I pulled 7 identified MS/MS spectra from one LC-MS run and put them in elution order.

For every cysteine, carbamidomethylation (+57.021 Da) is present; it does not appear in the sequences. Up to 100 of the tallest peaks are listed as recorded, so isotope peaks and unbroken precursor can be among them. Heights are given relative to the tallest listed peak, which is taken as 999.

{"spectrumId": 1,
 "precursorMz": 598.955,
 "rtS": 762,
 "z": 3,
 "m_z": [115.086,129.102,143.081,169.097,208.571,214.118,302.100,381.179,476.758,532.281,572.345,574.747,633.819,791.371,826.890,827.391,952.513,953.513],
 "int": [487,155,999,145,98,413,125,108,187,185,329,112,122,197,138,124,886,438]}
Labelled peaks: 572.345 y5; 952.513 y9; 476.758 y9++; 633.819 y12++; 791.371 y15++; 826.890 y16++; 143.081 b2; 214.118 b3; 129.102 y1-H2O; 115.086 a2; 302.100 int. EDG; 381.179 int. PGPE; 827.391 y16++ 13C; 953.513 y9 13C
Plausible peptides:
  AAAAEDGEQPGPEPEAKK, probability 0.90

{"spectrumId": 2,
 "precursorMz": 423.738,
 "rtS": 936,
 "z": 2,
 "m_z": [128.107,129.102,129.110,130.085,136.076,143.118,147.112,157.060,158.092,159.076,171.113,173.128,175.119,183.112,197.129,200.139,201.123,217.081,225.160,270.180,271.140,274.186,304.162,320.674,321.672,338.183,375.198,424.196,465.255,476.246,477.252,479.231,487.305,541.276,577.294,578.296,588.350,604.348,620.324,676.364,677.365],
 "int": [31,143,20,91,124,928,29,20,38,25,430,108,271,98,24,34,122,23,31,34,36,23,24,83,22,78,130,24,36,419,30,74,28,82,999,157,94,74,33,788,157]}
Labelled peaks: 175.119 y1; 304.162 y2; 375.198 y3; 476.246 y4; 577.294 y5; 676.364 y6; 171.113 b2; 270.180 b3; 158.092 y1-NH3; 143.118 a2; 173.128 int. VT-CO; 183.112 int. VT-H2O; 201.123 int. VT; 477.252 y4 13C; 578.296 y5 13C; 677.365 y6 13C
Plausible peptides:
  GIVTTAER, probability 0.99

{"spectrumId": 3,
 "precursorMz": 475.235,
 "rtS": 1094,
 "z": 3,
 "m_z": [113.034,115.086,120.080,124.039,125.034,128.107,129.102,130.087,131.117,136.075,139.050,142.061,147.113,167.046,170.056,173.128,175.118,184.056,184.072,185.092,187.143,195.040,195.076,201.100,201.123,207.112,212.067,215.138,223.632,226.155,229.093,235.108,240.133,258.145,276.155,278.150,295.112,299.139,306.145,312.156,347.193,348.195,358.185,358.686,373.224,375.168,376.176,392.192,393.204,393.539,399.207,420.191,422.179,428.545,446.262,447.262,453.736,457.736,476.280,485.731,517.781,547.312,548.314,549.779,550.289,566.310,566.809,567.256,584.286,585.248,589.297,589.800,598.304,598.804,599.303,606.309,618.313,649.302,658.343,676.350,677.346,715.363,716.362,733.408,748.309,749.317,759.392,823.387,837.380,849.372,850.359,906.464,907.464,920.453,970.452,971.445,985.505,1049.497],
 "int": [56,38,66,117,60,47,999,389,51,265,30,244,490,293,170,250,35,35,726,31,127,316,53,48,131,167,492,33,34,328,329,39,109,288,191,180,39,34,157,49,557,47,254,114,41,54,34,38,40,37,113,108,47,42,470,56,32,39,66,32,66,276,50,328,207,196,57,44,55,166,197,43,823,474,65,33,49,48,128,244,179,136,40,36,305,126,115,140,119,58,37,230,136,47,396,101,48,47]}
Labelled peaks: 147.113 y1; 276.155 y2; 347.193 y3; 446.262 y4; 223.632 y4++; 547.312 y5; 676.350 y6; 823.387 y7; 970.452 y8; 485.731 y8++; 549.779 y9++; 598.304 y10++; 399.207 y10+++; 229.093 b2; 129.102 y1-H2O; 130.087 y1-NH3; 258.145 y2-H2O; 658.343 y6-H2O; 759.392 y7-CH4SO; 453.736 y8-CH4SO++; 517.781 y9-CH4SO++; 566.310 y10-CH4SO++; 589.297 y10-H2O++; 212.067 b2-NH3; 584.286 b5-NH3; 201.100 a2; 173.128 int. TV-CO; 201.123 int. TV; 226.155 int. PK; 295.112 int. FM(+15.99); 373.224 int. PKF; 649.302 int. PKFM(+15.99)E; 120.080 imm F; 348.195 y3 13C; 447.262 y4 13C; 548.314 y5 13C; 566.809 y10-CH4SO++ 13C; 589.800 y10-H2O++ 13C; 598.804 y10++ 13C; 599.303 y10++ 13C2
Plausible peptides:
  NNPKFM(+15.99)ETVAEK, probability 0.99

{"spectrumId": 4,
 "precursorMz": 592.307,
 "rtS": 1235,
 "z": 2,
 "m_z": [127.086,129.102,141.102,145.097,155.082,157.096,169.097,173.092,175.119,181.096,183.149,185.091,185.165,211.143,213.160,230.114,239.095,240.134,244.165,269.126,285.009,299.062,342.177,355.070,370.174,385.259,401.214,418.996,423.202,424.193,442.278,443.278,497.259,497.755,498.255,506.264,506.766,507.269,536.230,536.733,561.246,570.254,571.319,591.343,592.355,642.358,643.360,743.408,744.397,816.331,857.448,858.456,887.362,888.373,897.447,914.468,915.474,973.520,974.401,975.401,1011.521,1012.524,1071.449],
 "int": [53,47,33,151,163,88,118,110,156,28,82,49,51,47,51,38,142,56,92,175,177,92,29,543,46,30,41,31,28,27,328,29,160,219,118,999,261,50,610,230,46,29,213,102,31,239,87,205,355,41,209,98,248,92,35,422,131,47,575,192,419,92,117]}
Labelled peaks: 175.119 y1; 385.259 y3; 442.278 y4; 571.319 y5; 642.358 y6; 743.408 y7; 857.448 y8; 914.468 y9; 1011.521 y10; 506.264 y10++; 173.092 b2; 897.447 y9-NH3; 497.259 y10-H2O++; 497.755 y10-NH3++; 155.082 b2-H2O; 423.202 b5-H2O; 145.097 a2; 183.149 int. PL-CO; 211.143 int. PL; 269.126 int. PGN; 370.174 int. TPGN; 570.254 int. PGNTAE; 443.278 y4 13C; 498.255 y10-NH3++ 13C; 506.766 y10++ 13C; 507.269 y10++ 13C2; 643.360 y6 13C; 858.456 y8 13C; 915.474 y9 13C; 1012.524 y10 13C
Plausible peptides:
  ATPGNTAEGPLR, probability 0.99

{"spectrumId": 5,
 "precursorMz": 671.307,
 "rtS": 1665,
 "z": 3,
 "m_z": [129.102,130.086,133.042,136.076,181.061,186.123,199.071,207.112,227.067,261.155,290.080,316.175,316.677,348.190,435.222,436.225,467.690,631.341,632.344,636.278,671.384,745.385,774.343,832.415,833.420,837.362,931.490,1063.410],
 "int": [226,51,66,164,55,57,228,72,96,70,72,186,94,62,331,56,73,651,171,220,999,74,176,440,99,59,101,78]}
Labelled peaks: 261.155 y2; 348.190 y3; 435.222 y4; 631.341 y6; 316.175 y6++; 745.385 y7; 832.415 y8; 931.490 y9; 129.102 y1-H2O; 130.086 y1-NH3; 227.067 b2-H2O; 774.343 b7-H2O; 467.690 b8-H2O++; 1063.410 b9-H2O; 186.123 int. GK; 290.080 int. CE; 133.042 imm C(cam); 136.076 imm Y; 316.677 y6++ 13C; 436.225 y4 13C; 632.344 y6 13C; 833.420 y8 13C
Plausible peptides:
  EDAGKYQCEVSNPVSSNK, probability 0.90

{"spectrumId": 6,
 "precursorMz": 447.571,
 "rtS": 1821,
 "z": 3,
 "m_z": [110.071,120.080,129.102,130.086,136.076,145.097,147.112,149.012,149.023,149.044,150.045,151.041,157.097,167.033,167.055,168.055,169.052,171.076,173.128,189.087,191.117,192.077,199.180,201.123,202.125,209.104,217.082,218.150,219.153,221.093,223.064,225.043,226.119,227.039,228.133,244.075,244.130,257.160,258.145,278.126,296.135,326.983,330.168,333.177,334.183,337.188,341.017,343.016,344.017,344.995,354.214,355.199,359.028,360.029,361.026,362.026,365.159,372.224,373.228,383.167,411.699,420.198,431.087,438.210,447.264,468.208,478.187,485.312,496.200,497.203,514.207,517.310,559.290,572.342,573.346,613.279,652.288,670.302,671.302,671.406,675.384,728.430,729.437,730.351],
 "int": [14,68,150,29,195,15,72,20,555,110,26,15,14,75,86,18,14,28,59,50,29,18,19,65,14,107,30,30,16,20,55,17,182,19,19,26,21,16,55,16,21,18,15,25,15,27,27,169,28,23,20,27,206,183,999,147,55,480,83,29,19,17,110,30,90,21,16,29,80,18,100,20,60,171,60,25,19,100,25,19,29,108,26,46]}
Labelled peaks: 147.112 y1; 372.224 y3; 485.312 y4; 572.342 y5; 671.406 y6; 728.430 y7; 209.104 b2; 296.135 b3; 383.167 b4; 514.207 b5; 613.279 b6; 670.302 b7; 129.102 y1-H2O; 130.086 y1-NH3; 257.160 y2-H2O; 258.145 y2-NH3; 354.214 y3-H2O; 355.199 y3-NH3; 278.126 b3-H2O; 365.159 b4-H2O; 496.200 b5-H2O; 652.288 b7-H2O; 226.119 int. GVS-H2O; 244.130 int. GVS; 110.071 imm H; 373.228 y3 13C; 497.203 b5-H2O 13C; 573.346 y5 13C; 671.302 b7 13C; 729.437 y7 13C
Plausible peptides:
  AHSSMVGVSLPQK, probability 0.99

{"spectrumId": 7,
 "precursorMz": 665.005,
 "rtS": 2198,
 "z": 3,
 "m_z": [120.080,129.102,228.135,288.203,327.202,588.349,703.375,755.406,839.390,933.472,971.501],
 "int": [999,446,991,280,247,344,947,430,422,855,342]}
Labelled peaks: 288.203 y2; 588.349 y5; 703.375 y6; 933.472 y8; 755.406 b9; 971.501 b11-H2O; 120.080 imm F
Plausible peptides:
  GGTVKPASGFSATEDAQTLR, probability 0.90

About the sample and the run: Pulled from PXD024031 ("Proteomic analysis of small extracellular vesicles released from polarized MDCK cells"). Species of origin: Canis lupus familiaris. Experimental condition: strain: MDCK; material: small extracellular vesicles (100,000 g pellet) from conditioned medium; medium: culture medium without fetal bovine serum. Cleavage enzyme: trypsin. The mass spectrometer used for acquisition was Q Exactive.